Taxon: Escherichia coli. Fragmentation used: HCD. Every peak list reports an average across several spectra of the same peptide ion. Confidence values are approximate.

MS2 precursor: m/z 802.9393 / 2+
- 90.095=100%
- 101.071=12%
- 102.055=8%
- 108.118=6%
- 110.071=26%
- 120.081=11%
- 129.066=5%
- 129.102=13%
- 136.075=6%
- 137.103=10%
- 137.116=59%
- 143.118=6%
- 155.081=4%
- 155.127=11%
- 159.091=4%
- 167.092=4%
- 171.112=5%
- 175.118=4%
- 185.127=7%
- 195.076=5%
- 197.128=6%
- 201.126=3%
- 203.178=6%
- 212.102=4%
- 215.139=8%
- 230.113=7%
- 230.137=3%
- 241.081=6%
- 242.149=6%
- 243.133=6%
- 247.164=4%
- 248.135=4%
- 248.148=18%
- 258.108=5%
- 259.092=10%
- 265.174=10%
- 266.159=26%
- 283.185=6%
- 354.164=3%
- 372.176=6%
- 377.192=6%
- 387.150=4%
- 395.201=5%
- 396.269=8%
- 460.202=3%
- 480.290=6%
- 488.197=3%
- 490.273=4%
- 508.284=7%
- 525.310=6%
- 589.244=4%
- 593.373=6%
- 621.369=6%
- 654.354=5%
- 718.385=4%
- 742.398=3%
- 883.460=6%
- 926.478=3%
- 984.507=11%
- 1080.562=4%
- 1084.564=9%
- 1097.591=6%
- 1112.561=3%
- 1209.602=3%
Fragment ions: 155.127 y1, 283.185 y2, 396.269 y3, 525.310 y4, 654.354 y5, 883.460 y7, 984.507 y8, 1097.591 y9, 266.159 b2, 395.201 b3, 508.284 b4, 621.369 b5, 1080.562 b9, 1209.602 b10, 137.116 y1-H2O, 265.174 y2-H2O, 248.148 b2-H2O, 377.192 b3-H2O, 490.273 b4-H2O, 480.290 a4, 593.373 a5, 354.164 int EEL-H2O, 372.176 int EEL, 387.150 int QEE, 460.202 int TTQE, 488.197 int TQEE, 101.071 Imm-Q, 102.055 Imm-E
Candidate peptides:
  K[+8.0142]EELLTTQEELQK[+8.0142] (confidence 99%)
Modified residues: a heavy SILAC label on K1 and a heavy SILAC label on K13
Formula: C56[13C]12H117N13[15N]4O26
Explained intensity: 45%
Backbone bonds with an ion: 10 of 12
Organism: Escherichia coli